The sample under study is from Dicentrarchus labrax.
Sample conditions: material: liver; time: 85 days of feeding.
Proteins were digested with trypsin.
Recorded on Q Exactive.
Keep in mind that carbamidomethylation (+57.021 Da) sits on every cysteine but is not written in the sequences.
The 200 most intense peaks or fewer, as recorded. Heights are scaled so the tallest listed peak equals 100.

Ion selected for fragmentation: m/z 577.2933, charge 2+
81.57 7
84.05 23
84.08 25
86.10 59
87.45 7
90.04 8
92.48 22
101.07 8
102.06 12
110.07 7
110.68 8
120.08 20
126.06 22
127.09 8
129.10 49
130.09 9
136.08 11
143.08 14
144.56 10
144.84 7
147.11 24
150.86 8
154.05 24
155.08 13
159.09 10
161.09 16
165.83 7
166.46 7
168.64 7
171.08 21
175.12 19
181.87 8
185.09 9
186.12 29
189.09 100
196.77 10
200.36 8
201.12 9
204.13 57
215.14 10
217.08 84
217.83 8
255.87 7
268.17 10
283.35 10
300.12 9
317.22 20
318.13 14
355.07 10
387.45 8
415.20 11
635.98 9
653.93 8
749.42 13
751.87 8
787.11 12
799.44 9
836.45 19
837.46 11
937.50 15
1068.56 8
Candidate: SETSSMTLIGK (confident, 99%)
Modifications: none
Formula: C47H84N12O19S
Calculated monoisotopic mass: 1152.5696 Da
Backbone bonds with an ion: 6 of 10
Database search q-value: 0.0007
Neutral mass: 1152.572 Da
Peak labels:
imm. E-H2O	84.05
imm. K-NH3	84.08
imm. L/I	86.10
imm. E	102.06
y1-H2O	129.10
y1-NH3	130.09
y1	147.11
y2-H2O	186.12
a2	189.09
y2	204.13
internal TL	215.14
b2	217.08
b3-H2O	300.12
y3	317.22
b3	318.13
y7	749.42
y8	836.45
y8 M+1	837.46
y9	937.50